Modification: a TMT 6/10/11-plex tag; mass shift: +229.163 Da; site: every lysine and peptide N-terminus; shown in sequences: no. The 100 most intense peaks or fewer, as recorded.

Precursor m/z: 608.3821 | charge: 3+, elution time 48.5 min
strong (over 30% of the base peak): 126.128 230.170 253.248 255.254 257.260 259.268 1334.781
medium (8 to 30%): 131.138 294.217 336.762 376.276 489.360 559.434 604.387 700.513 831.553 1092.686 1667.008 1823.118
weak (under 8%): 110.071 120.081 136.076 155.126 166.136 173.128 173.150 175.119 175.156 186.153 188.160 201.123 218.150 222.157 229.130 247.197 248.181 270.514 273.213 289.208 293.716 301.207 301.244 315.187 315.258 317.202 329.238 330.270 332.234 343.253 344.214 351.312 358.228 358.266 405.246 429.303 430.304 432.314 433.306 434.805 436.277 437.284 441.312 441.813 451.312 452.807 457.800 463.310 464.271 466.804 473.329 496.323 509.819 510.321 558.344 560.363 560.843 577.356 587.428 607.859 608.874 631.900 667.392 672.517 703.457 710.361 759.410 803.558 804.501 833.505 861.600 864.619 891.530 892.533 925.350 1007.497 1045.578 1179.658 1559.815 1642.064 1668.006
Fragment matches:
126.128 tag reporter
131.138 tag reporter
230.170 whole tag
294.217 b1 2+
358.266 y1-H2O
376.276 y1
457.800 b4-H2O 2+
466.804 b4 2+
489.360 y2
510.321 b5 2+
559.434 a1
560.843 b6 2+
587.428 b1
604.387 y3
672.517 a2
700.513 b2
703.457 y4
803.558 a3
804.501 y5
831.553 b3
891.530 y6
892.533 y6 isotope
1334.781 b8
1823.118 prec
Plausible peptides: {"KIMTSTVDIK": "99%"}
Mods: only the fixed ones
Share of listed intensity explained: 39%
Bond coverage: 9 of 9

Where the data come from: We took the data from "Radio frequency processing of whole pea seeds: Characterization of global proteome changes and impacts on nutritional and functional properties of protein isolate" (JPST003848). Source organism: Lathyrus oleraceus subsp. oleraceus. Enzyme: trypsin. Acquired on Q Exactive.